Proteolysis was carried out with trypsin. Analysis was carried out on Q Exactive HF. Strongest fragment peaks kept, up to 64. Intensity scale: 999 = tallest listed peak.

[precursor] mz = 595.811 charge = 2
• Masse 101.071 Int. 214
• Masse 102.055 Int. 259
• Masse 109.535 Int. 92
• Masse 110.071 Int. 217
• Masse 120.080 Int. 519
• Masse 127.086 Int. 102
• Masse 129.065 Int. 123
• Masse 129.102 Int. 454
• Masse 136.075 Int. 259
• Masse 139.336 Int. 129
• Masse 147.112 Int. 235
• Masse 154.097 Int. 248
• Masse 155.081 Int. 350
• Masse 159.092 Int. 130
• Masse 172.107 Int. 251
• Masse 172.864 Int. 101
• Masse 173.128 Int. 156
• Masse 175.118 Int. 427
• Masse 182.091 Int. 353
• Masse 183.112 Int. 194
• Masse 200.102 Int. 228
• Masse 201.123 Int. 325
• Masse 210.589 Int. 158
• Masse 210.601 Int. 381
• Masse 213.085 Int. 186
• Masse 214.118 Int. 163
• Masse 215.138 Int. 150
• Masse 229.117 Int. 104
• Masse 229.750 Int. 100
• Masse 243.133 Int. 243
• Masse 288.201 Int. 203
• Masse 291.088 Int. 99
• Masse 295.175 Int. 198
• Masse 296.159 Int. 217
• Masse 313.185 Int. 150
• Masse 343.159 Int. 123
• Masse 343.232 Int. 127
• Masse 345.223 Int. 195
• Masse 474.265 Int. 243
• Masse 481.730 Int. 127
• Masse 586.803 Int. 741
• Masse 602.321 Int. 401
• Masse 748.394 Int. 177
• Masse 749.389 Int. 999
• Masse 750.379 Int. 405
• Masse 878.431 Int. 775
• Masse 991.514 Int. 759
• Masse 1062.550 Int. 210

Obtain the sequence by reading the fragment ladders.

Neutral precursor mass: 1189.607 Da, from m/z 595.811 at charge 2+.

y-ion series, C-terminus onward, starting at 19.018 (water plus a proton):
y1 175.118: +156.100 = R
y3 345.223: +170.105 = possibly A + V, or G + L/I (order not shown)
y4 474.265: +129.042 = E
y5 602.321: +128.056 = Q
y6 749.389: +147.068 = F
y7 878.431: +129.042 = E
y8 991.514: +113.083 = L/I
y9 1062.550: +71.036 = A
Subtract the last y ion from the whole peptide (MH+): 128.06 = Q

b fragments, read from the N-terminus, starting with one proton (1.007):
b2 200.102: +199.095 = possibly A + Q (order not shown)
b3 313.185: +113.083 = L/I

Partial sequence: QALEFQE[170.105]R. L = Leu or Ile.

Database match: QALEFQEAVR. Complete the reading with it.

The gap of 170.105 is AV, calculated 170.106.
Its calculated mass is 1189.609 Da, and the precursor gives 1189.607.

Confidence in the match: confident
Identified fragments:
- y6, 749.39
- y7, 878.43
- y8, 991.51
- parent-H2O^2+, 586.80
- Imm-F, 120.08
- y1, 175.12
- y5, 602.32
- b2-H2O, 182.09
- Imm-E, 102.06
- a2, 172.11
- internal LE, 243.13
- y4, 474.27
- b2, 200.10
- b3-NH3, 296.16
- a1, 101.07
- y9, 1062.55
- b3-H2O, 295.18
- y3, 345.22
- b3, 313.19
- internal LE-CO, 215.14